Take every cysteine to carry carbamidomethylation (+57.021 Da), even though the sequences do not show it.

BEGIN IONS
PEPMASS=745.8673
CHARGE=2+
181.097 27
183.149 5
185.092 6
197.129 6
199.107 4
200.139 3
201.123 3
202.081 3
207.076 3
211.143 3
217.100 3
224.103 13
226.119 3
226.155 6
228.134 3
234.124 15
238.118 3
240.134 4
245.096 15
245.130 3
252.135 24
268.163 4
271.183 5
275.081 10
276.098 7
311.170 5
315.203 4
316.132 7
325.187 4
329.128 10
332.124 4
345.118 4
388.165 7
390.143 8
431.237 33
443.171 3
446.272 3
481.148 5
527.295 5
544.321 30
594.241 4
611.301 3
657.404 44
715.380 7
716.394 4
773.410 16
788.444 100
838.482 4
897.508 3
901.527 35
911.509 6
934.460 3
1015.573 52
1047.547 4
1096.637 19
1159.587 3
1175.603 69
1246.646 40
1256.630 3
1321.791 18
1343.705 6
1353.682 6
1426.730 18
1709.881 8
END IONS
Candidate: M(+15.99)PACNIMLLGAQR
Assignment confidence: 0.99
Calculated mass: 1489.7204 Da
Intensity explained: 67%
Backbone bonds with an ion: 9 of 12
Observed mass: 1489.720 Da
Residues whose order the peaks leave open: G10-R13
Labelled peaks: 181.097 b2-CH4SO, 200.139 int NI-CO, 217.100 a2, 228.134 int NI, 245.096 b2, 245.130 int IM, 252.135 b3-CH4SO, 275.081 int CN, 316.132 b3, 329.128 int PAC, 388.165 int CNI, 431.237 y4, 443.171 int PACN, 527.295 y5-NH3, 544.321 y5, 657.404 y6, 788.444 y7, 901.527 y8, 1015.573 y9, 1175.603 y10, 1246.646 y11, 1343.705 y12

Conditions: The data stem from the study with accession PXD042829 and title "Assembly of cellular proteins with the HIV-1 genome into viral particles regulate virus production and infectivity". The origin of the sample is Homo sapiens. Experimental condition: strain: SupT1; material: Flag immunoprecipitate from cell lysate. Cleaved with trypsin. Data acquired on Q Exactive. Where isotope peaks gave a fragment's charge, it was converted to its singly charged m/z.